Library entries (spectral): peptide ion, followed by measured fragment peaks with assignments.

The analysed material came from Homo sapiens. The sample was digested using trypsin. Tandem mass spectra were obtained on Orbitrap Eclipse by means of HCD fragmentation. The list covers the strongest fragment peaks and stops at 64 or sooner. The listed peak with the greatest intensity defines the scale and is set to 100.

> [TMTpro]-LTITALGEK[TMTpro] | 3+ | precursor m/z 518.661
113.427 4
113.455 4
113.486 5
113.496 4
113.546 5
119.703 4
119.772 5
141.775 4
148.845 7
148.848 7
148.855 9
148.858 18
148.862 22
148.866 14
148.873 7
148.876 8
150.313 4
157.133 4
181.610 51
187.071 5 int(GE)
194.810 5
197.127 5
208.981 4
209.030 4
230.169 10
241.783 4
243.115 5
281.679 5 y2-H2O^2
299.598 4
305.213 15 whole tag
349.231 11
358.236 52
367.241 13
379.757 7
388.286 8
390.302 5 a1
393.755 17
404.281 5
405.258 4
415.445 4
418.297 26 b1
431.542 4
451.318 63 y1
475.320 4
501.335 7 b2-H2O
512.040 4
580.360 20 y2
614.417 10 b3-H2O
632.428 35 b3
637.382 100 y3
689.448 5
698.695 4
715.465 49 b4-H2O
733.475 30 b4
750.466 13 y4
786.503 16 b5-H2O
804.512 55 b5
821.499 6 y5
962.237 4
1085.200 4
1138.986 4
1352.384 4
1411.645 4
1510.209 4
ID confidence: 0.99

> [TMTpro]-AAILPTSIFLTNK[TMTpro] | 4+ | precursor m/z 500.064
120.080 16 Imm-F
136.075 3
148.854 3
148.863 4
148.867 3
148.872 8
148.877 13
148.882 7
148.886 4
148.891 5
148.900 3
171.076 5
171.112 8 int(PT-CO)
173.128 5 int(SI-CO)
175.119 3
181.097 12 int(PT-H2O)
181.610 18
197.128 3 int(LT-H2O)
199.107 9 int(PT)
201.087 3
201.123 4 int(SI)
215.139 3 int(LT)
230.170 6
230.663 3
233.164 6 int(IF-CO)
233.180 4
250.118 19
261.159 4 int(IF)
268.129 30 int(PTS-H2O)
275.138 4
276.142 4
284.160 5
286.139 14 int(PTS)
305.214 21 whole tag
337.231 3
348.191 4 int(SIF)
348.256 5 a1
353.218 5
371.228 8
376.251 38 b1
381.213 14
386.171 3
387.174 12
388.288 13
399.224 7 int(LPTS)
419.293 9 a2
446.286 3
447.288 100 b2
451.320 39 y1
470.793 5
518.297 5
528.281 5
532.377 17 a3
546.292 5 int(PTSIF)
548.336 9 y2-NH3
560.372 95 b3
565.362 32 y2
649.385 4 y3-NH3
666.410 25 y3
673.456 49 b4
773.488 3
779.495 8 y4
926.562 9 y5
940.578 4 b7-H2O
ID confidence: 0.99

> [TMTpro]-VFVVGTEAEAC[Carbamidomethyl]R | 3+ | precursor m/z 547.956
110.071 8
120.080 8 Imm-F
136.075 6
141.065 5 int(GT-H2O)
158.092 3 y1-NH3
159.076 3 int(GT)
175.118 18 y1
201.086 3 int(EA)
203.102 3 int(TE-CO)
213.086 3 int(TE-H2O)
230.169 3
231.097 3 int(TE)
232.074 2 int(AC[Carbamidomethyl])
240.133 6
242.113 4
253.092 3
270.107 6
305.213 7 whole tag
318.122 8 y2-NH3
325.712 3
335.149 6 y2
335.168 15
375.246 3
376.287 8 a1
389.159 5 y3-NH3
403.279 3
404.281 41 b1
406.185 24 y3
417.244 9
419.256 3
420.240 6
438.186 11 y8-H2O^2
451.318 3
452.281 11
517.217 4 y4-H2O
520.303 5
523.355 7 a2
532.271 14
535.227 23 y4
550.346 6
551.349 96 b2
606.264 53 y5
615.344 8
622.422 13 a3
649.414 6
650.417 100 b3
669.329 16
717.296 7 y6-H2O
735.306 21 y6
744.386 11
749.485 18 b4
768.396 4
806.506 10 b5
836.353 12 y7
873.427 14
875.364 22 y8-H2O
889.543 4 b6-H2O
893.374 43 y8
897.438 3
972.495 3
974.431 11 y9-H2O
992.442 9 y9
1026.480 3
1189.541 4
ID confidence: 0.99

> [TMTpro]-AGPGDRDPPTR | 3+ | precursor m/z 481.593
112.161 1
112.198 1
112.244 1
116.070 1
118.315 2
118.328 1
118.344 1
118.368 1
124.978 2
125.067 1
140.182 1
148.766 1
148.807 2
158.092 2 y1-NH3
158.208 2
168.579 1
168.629 2
175.118 12 y1
181.608 9
181.615 4
235.639 2 y4^2
272.135 4 int(DR)
275.634 1
305.214 2 whole tag
313.186 2
314.170 4
356.192 3 y3-NH3
371.202 4 y6^2
373.218 3 y3
376.251 3 b1
408.234 1
410.238 5
426.244 4
433.271 9 b2
451.260 8
453.244 5 y4-NH3
466.203 1
470.270 100 y4
487.253 37 b7^2
524.209 2
535.780 2 b8^2
567.286 1 y5-H2O
581.229 2
585.295 1 y5
587.345 2 b4
598.257 2
620.831 2
641.815 3
643.824 2
644.326 3
702.372 3 b5
744.340 2
744.387 2
745.394 2
746.397 4
812.363 4
813.364 10
816.373 6
817.376 6
818.381 12
844.368 2
876.480 1
1050.493 2 y10-NH3
1191.312 1
ID confidence: 0.99

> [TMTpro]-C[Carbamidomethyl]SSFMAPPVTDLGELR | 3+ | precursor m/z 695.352
110.071 3
120.080 35 Imm-F
136.075 3
141.102 3
167.117 3 int(PP-CO)
169.133 18 int(PV-CO)
175.118 15 y1
181.612 12
195.112 4 int(PP)
197.128 9 int(PV)
201.122 3 int(VT)
230.169 8
233.126 3
288.202 25 y2
290.145 4
294.180 6 y5^2
298.175 3 int(PVT)
302.147 12
305.213 10 whole tag
311.152 5
361.683 3
384.686 5
395.227 3 int(PPVT)
413.202 7 int(PVTD)
418.297 3
451.319 20
465.244 14 b1
474.266 8 y4
491.271 5 y9-H2O^2
500.275 24 y9^2
510.254 8 int(PPVTD)
534.265 3 b2-H2O
548.371 3
548.802 74 y10^2
552.275 8 b2
587.349 46 y5
598.386 3
611.310 5 a3
621.296 32 b3-H2O
637.397 3
638.305 3
639.307 43 b3
702.375 11 y6
711.397 6
712.349 3
758.380 24 y14-NH3^2
768.365 17 b4-H2O
785.373 6
786.375 100 b4
803.423 44 y7
809.401 7
889.420 10 a5
902.491 22 y8
916.414 6
917.414 51 b5
922.484 3
960.457 6 a6
988.451 33 b6
999.543 86 y9
1078.585 5 y10-H2O
1079.573 6 y10-NH3
1096.595 91 y10
1167.632 11 y11
1298.675 3 y12
ID confidence: 0.99

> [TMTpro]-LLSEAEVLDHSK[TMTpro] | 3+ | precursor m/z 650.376
110.071 20 Imm-H
120.080 32
136.075 11
175.118 10
181.611 41
230.169 25
233.179 8
286.164 38
301.138 10
305.213 29 whole tag
323.224 8
329.203 11 y3-H2O^2
338.208 21 y3^2
352.697 7
388.286 16
392.245 7
395.721 9 y4^2
404.281 11
409.749 7
413.245 7
418.297 18 b1
420.239 12
451.278 7
451.318 100 y1
505.328 13
522.315 10
531.381 19 b2
534.355 11
538.350 55 y2
548.370 11
564.402 11
571.321 17
576.366 39
595.372 17
598.352 7
606.376 17
618.412 16 b3
622.379 7
675.408 20 y3
690.429 8
704.387 11
706.396 9
742.440 17
747.454 26 b4
753.443 13
754.447 14
760.449 20
764.517 7
774.347 7
790.435 20 y4
818.490 17 b5
824.480 30
873.533 12
887.429 8
890.448 10
895.494 8
897.504 17
903.518 11 y5
937.562 8
938.567 9
947.533 48 b6
1046.601 18 b7
1105.539 7
1274.707 14 b9
ID confidence: 0.99